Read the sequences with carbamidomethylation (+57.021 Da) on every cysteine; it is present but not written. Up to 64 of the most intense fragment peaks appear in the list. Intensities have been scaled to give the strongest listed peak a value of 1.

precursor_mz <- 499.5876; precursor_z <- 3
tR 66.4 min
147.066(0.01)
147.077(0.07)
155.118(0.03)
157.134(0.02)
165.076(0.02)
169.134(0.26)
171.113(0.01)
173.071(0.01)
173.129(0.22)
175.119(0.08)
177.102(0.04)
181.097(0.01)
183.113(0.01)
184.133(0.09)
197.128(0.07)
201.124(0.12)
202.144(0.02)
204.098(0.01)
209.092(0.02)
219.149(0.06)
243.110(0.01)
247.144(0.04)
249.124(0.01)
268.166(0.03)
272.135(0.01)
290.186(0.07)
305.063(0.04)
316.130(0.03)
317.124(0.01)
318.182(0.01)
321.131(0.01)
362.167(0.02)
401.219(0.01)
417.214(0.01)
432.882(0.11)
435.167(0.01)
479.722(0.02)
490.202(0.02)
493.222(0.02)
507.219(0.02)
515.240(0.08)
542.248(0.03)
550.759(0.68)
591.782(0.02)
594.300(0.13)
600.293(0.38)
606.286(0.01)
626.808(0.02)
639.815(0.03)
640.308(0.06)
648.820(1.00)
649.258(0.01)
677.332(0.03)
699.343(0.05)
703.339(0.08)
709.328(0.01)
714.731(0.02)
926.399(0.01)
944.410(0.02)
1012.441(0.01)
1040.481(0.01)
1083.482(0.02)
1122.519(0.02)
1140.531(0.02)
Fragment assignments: 169.134 int. PV-CO; 171.113 int. VA; 173.129 a2; 175.119 y1; 183.113 b2-H2O; 197.128 int. PV; 201.124 b2; 249.124 int. FT; 268.166 int. PVA; 272.135 y2-NH3; 432.882 y12 3+; 479.722 y8 2+; 515.240 y9 2+; 542.248 y10-NH3 2+; 550.759 y10 2+; 591.782 y11-NH3 2+; 594.300 y5; 600.293 y11 2+; 639.815 y12-H2O 2+; 640.308 y12-NH3 2+; 648.820 y12 2+; 699.343 y13 2+; 1012.441 y9-NH3; 1083.482 y10-NH3
Likeliest peptide: VTPVAAVQDGFTNR + a sodium ion in place of a proton (+21.982 Da) (site open)
Chance of being right: 90%
Source protein: Secretogranin-3 (Scg3, P47867); Precursor neutral mass: 1495.741 Da

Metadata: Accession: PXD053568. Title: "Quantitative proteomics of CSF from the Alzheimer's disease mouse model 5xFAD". Taxonomy: Mus musculus. The sample: material: cerebrospinal fluid. Proteins were subjected to digestion with trypsin. The mass spectrometer used was Q Exactive HF, with HCD as the fragmentation method.